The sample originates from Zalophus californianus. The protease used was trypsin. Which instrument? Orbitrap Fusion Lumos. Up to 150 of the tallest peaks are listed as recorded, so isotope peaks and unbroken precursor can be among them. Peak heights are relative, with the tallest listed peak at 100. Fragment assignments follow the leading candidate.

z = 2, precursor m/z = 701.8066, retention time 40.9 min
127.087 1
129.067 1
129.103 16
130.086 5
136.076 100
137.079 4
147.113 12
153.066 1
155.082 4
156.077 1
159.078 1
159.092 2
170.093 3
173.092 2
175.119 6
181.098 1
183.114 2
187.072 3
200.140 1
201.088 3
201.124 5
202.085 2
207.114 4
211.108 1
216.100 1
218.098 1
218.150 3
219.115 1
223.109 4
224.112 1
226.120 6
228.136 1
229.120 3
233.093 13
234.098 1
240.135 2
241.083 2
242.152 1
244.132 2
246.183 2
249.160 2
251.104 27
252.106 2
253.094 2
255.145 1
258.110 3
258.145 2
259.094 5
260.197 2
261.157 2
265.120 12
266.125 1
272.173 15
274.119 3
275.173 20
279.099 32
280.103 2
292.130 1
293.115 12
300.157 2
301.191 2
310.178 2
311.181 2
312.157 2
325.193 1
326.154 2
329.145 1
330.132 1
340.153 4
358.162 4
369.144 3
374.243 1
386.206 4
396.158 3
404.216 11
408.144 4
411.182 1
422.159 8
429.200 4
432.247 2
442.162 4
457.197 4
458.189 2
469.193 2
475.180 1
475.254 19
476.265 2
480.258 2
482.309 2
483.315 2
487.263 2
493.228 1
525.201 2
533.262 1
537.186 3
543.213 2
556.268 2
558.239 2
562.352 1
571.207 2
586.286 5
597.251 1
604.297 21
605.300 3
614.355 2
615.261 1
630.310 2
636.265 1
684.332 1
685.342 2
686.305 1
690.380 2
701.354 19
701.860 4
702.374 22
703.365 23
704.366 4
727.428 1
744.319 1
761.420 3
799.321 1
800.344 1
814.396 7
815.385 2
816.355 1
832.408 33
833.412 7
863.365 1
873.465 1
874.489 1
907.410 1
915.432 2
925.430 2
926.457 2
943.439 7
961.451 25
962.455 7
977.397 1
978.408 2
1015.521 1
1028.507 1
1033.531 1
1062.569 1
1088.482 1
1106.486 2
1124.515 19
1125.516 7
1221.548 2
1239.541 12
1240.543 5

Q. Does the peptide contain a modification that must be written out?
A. No, none.

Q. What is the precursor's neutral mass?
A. 1401.599 Da, found by subtracting 1.00728 from the m/z and multiplying the difference by 2.

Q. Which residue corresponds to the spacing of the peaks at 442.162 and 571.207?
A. Between the peaks lies a gap of 129.045, matching glutamate (E), for which the residue mass is 129.043.

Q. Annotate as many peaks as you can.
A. int(GA) at 129.067 | y(1)-H2O at 129.103 | y(1)-NH3 at 130.086 | Imm-Y at 136.076 | Imm-Y 13C at 137.079 | y(1) at 147.113 | int(EG-CO) at 159.078 | int(EA-CO) at 173.092 | int(EG) at 187.072 | y(2)-H2O at 200.140 | int(EA) at 201.088 | y(2)-NH3 at 201.124 | int(EV-H2O) at 211.108 | y(2) at 218.150 | int(EV) at 229.120 | int(EE-H2O) at 241.083 | a(2) at 251.104 | a(2) 13C at 252.106 | int(AEG) at 258.110 | y(3)-NH3 at 258.145 | int(EE) at 259.094 | int(YE-CO) at 265.120 | int(YE-CO) 13C at 266.125 | y(3) at 275.173 | b(2) at 279.099 | b(2) 13C at 280.103 | int(YE) at 293.115 | int(VEA) at 300.157 | int(AEGA) at 329.145 | int(EAE) at 330.132 | int(EEV-H2O) at 340.153 | int(EEV) at 358.162 | y(4)-H2O at 386.206 | y(4) at 404.216 | int(DYE) at 408.144 | int(YEE) at 422.159 | int(EVEA) at 429.200 | b(3) at 442.162 | y(5) at 475.254 | int(DYEE) at 537.186 | a(4) at 543.213 | b(4) at 571.207 | y(6)-H2O at 586.286 | y(6) at 604.297 | y(6) 13C at 605.300 | b(6) at 799.321 | y(8)-H2O at 814.396 | y(8)-NH3 at 815.385 | y(8) at 832.408 | y(8) 13C at 833.412 | y(9)-H2O at 943.439 | y(9) at 961.451 | y(9) 13C at 962.455 | y(10) at 1124.515 | y(10) 13C at 1125.516 | y(11) at 1239.541 | y(11) 13C at 1240.543

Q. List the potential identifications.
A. YDYEEVEAEGAK
Conf.: 0.99
Likely co-fragmented peptide: KTAAELLQSQGSQAGGSQTLK/3 at m/z 701.71, with y(2) at 260.197 | b(3) at 301.191 | b(6) at 614.355 | y(7) at 690.380 | y(8) at 761.420 | y(11) at 1033.531